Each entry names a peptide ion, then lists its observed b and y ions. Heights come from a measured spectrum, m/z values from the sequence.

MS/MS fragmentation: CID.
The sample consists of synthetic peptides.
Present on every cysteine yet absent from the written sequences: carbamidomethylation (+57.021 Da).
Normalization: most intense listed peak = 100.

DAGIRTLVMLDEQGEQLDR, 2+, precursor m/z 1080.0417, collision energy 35
* (513.278 : 2) [b(5)]
* (531.289 : 4) [y(4)]
* (717.353 : 2) [y(6)]
* (826.478 : 2) [b(8)]
* (845.411 : 5) [y(7)]
* (957.519 : 5) [b(9)]
* (958.499 : 2) [y(16)++]
* (974.454 : 32) [y(8)]
* (987.010 : 4) [y(17)++]
* (1022.528 : 100) [y(18)++]
* (1070.603 : 15) [b(10)]
* (1089.481 : 3) [y(9)]
* (1185.630 : 32) [b(11)]
* (1202.565 : 3) [y(10)]
* (1314.672 : 5) [b(12)]
* (1333.605 : 3) [y(11)]
* (1432.674 : 3) [y(12)]
* (1442.731 : 2) [b(13)]
* (1545.758 : 2) [y(13)]
* (1628.795 : 4) [b(15)]
* (1646.805 : 3) [y(14)]
* (1869.938 : 3) [b(17)]
* (1984.964 : 9) [b(18)]

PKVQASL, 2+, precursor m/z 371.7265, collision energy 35
* (132.102 : 53) [y(1)]
* (219.134 : 88) [y(2)]
* (226.155 : 53) [b(2)]
* (262.663 : 29) [b(5)++]
* (290.171 : 41) [y(3)]
* (306.179 : 47) [b(6)++]
* (325.223 : 18) [b(3)]
* (418.230 : 12) [y(4)]
* (453.282 : 53) [b(4)]
* (517.298 : 41) [y(5)]
* (524.319 : 82) [b(5)]
* (611.351 : 100) [b(6)]
* (645.393 : 24) [y(6)]

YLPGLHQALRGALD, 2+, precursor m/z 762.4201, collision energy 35
* (375.187 : 2) [y(4)]
* (405.219 : 2) [b(7)++]
* (490.767 : 2) [y(9)++]
* (531.289 : 3) [y(5)]
* (544.313 : 4) [b(5)]
* (575.820 : 2) [y(11)++]
* (624.346 : 100) [y(12)++]
* (639.359 : 14) [b(12)++]
* (644.373 : 2) [y(6)]
* (681.372 : 4) [b(6)]
* (695.901 : 16) [b(13)++]
* (715.410 : 4) [y(7)]
* (809.430 : 1) [b(7)]
* (843.468 : 4) [y(8)]
* (980.527 : 7) [y(9)]
* (993.552 : 2) [b(9)]
* (1150.633 : 3) [y(11)]
* (1247.686 : 5) [y(12)]

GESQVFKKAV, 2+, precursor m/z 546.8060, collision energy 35
* (187.071 : 6) [b(2)]
* (189.123 : 6) [y(2)]
* (274.103 : 3) [b(3)]
* (296.694 : 1) [y(5)++]
* (317.218 : 12) [y(3)]
* (346.229 : 2) [y(6)++]
* (402.162 : 7) [b(4)]
* (410.258 : 4) [y(7)++]
* (445.313 : 14) [y(4)]
* (452.748 : 7) [b(8)++]
* (453.774 : 100) [y(8)++]
* (488.267 : 90) [b(9)++]
* (501.230 : 24) [b(5)]
* (518.295 : 17) [y(9)++]
* (592.382 : 27) [y(5)]
* (648.299 : 12) [b(6)]
* (691.450 : 26) [y(6)]
* (776.394 : 7) [b(7)]
* (819.509 : 2) [y(7)]
* (904.489 : 20) [b(8)]
* (906.541 : 9) [y(8)]

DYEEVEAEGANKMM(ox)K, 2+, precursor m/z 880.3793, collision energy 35
* (279.098 : 7) [b(2)]
* (294.148 : 7) [y(2)]
* (408.140 : 13) [b(3)]
* (425.189 : 13) [y(3)]
* (537.183 : 40) [b(4)]
* (553.284 : 13) [y(4)]
* (612.292 : 13) [y(11)++]
* (636.251 : 33) [b(5)]
* (667.327 : 27) [y(5)]
* (668.289 : 7) [b(12)++]
* (676.813 : 20) [y(12)++]
* (738.364 : 13) [y(6)]
* (741.334 : 20) [y(13)++]
* (765.294 : 27) [b(6)]
* (795.385 : 100) [y(7)]
* (807.327 : 13) [b(14)++]
* (822.866 : 93) [y(14)++]
* (836.331 : 27) [b(7)]
* (924.428 : 40) [y(8)]
* (965.373 : 20) [b(8)]
* (995.465 : 80) [y(9)]
* (1022.395 : 7) [b(9)]
* (1093.432 : 13) [b(10)]
* (1124.507 : 87) [y(10)]
* (1223.576 : 33) [y(11)]
* (1352.618 : 7) [y(12)]
* (1466.610 : 20) [b(13)]
* (1613.646 : 13) [b(14)]

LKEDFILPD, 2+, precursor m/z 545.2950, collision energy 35
* (231.098 : 78) [y(2)]
* (242.186 : 2) [b(2)]
* (344.182 : 40) [y(3)]
* (430.250 : 1) [b(7)++]
* (457.266 : 2) [y(4)]
* (478.776 : 10) [b(8)++]
* (486.256 : 3) [b(4)]
* (488.753 : 1) [y(8)++]
* (604.334 : 2) [y(5)]
* (633.324 : 4) [b(5)]
* (746.408 : 44) [b(6)]
* (848.404 : 4) [y(7)]
* (859.492 : 100) [b(7)]

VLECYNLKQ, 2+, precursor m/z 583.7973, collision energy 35
* (213.160 : 34) [b(2)]
* (275.171 : 34) [y(2)]
* (342.202 : 13) [b(3)]
* (388.255 : 16) [y(3)]
* (413.200 : 5) [y(6)++]
* (477.721 : 34) [y(7)++]
* (502.298 : 50) [y(4)]
* (510.763 : 76) [b(8)++]
* (534.263 : 16) [y(8)++]
* (665.362 : 26) [y(5)]
* (779.339 : 11) [b(6)]
* (825.392 : 42) [y(6)]
* (892.423 : 58) [b(7)]
* (954.435 : 100) [y(7)]
* (1020.518 : 95) [b(8)]
* (1067.519 : 5) [y(8)]